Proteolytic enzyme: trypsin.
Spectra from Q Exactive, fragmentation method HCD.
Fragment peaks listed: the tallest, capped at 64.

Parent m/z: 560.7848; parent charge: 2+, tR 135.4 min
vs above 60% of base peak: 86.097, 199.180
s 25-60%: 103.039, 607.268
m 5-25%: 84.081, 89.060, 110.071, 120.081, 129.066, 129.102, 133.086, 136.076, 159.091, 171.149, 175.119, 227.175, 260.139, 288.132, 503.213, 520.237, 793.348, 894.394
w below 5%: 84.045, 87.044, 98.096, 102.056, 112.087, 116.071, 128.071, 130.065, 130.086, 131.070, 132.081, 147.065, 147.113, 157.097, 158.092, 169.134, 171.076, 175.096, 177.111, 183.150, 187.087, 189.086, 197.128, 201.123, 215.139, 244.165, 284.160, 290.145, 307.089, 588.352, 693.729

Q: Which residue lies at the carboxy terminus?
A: Arginine, i.e. R.

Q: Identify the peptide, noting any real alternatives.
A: LITWSPVC(+45.99)R (confidence 99%)

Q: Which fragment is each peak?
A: immonium L/I (86.097) | a2 (199.180) | y5 (607.268) | y7 (894.394) | b2 (227.175) | y1 (175.119) | y4 (520.237) | y6 (793.348) | int TW-CO (260.139) | y4-NH3 (503.213) | int TW (288.132) | immonium W (159.091) | y2-NH3 (307.089) | int PV (197.128) | int PV-CO (169.134) | int SPV (284.160) | immonium R-NH3 (112.087) | int IT (215.139) | y1-NH3 (158.092)

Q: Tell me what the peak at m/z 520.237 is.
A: That's y4 at m/z 520.237, in other words the last 4 residues (PVCR), charge 1+.

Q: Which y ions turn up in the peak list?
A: y1, y4, y5, y6 and y7.

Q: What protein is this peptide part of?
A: Glutathione peroxidase 1 (GPX1, P07203), residues 149 to 157.